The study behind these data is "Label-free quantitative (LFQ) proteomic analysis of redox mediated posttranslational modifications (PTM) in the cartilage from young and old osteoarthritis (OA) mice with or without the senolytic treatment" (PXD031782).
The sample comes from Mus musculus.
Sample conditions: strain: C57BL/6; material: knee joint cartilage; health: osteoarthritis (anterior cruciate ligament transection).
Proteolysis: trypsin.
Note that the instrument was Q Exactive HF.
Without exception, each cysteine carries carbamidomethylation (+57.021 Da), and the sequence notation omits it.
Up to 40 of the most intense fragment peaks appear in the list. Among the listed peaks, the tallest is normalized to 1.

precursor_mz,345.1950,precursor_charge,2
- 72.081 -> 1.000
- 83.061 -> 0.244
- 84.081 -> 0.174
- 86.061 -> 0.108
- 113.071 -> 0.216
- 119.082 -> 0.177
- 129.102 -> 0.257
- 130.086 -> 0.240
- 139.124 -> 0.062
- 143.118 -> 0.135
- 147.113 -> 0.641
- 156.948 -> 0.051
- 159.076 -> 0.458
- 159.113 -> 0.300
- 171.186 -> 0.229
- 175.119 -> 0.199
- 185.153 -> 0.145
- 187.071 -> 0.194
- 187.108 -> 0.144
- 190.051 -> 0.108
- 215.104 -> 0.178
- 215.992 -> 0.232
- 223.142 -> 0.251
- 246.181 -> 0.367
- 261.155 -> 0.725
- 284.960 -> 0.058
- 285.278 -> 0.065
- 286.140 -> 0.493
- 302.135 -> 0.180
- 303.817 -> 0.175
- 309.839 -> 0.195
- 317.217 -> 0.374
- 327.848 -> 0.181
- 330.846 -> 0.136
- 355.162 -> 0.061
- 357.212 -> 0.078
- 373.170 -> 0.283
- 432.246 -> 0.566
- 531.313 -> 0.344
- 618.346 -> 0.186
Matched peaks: 147.113 is y1, 246.181 is y2, 317.217 is y3, 432.246 is y4, 531.313 is y5, 618.346 is y6, 159.076 is b2, 373.170 is b4, 129.102 is y1-H2O, 130.086 is y1-NH3, 355.162 is b4-H2O, 159.113 is internal-SV-CO, 187.071 is internal-DA, 187.108 is internal-SV, 215.104 is internal-VD, 286.140 is internal-VDA, 302.135 is internal-SVD, 72.081 is immonium V, 84.081 is immonium K-NH3
Peptide call: ASVDAVK - 99%
Modified residues: none | Molecular formula: C29H52N8O11 | Theoretical neutral mass: 688.3756 Da | Backbone bonds with an ion: 6 of 6 | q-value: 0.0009 | Taxon: Mus musculus | Observed mass: 688.375 Da